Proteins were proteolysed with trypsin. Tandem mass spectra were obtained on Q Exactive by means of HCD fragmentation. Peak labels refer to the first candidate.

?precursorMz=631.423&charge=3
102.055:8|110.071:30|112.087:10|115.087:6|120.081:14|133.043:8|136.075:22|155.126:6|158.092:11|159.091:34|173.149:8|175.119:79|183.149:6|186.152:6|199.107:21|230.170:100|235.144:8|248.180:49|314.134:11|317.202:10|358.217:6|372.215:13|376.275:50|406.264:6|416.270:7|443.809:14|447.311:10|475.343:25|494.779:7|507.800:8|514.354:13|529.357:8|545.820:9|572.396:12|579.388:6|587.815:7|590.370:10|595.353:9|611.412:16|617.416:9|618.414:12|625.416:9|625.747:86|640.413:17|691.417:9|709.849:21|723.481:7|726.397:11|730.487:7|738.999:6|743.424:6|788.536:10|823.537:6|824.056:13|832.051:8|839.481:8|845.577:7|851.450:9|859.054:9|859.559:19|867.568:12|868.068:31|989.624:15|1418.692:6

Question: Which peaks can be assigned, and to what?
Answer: tag ion at 230.170; precursor-NH3³⁺ at 625.747; y1 at 175.119; y6 at 640.413; y9-NH3 at 989.624; b4²⁺ at 443.809; b11²⁺ at 824.056; b7-NH3²⁺ at 618.414; y1-NH3 at 158.092; b10²⁺ at 788.536; imm. R-NH3 at 112.087; b1 at 317.202; precursor-H2O³⁺ at 625.416; b3 at 529.357; b9-NH3²⁺ at 723.481; b2 at 416.270; y11-NH3²⁺ at 730.487; y11²⁺ at 738.999

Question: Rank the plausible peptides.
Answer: [TMT6plex]-SVLK[TMT6plex]PLRPILAAR, 99%
Likely also present: [TMT6plex]-DRLELWC[Carbamidomethyl]TDVK[TMT6plex] (3+), giving y1 at 376.275; y2 at 475.343; y3 at 590.370; y4 at 691.417; b4 at 743.424; y5 at 851.450; b9 at 1418.692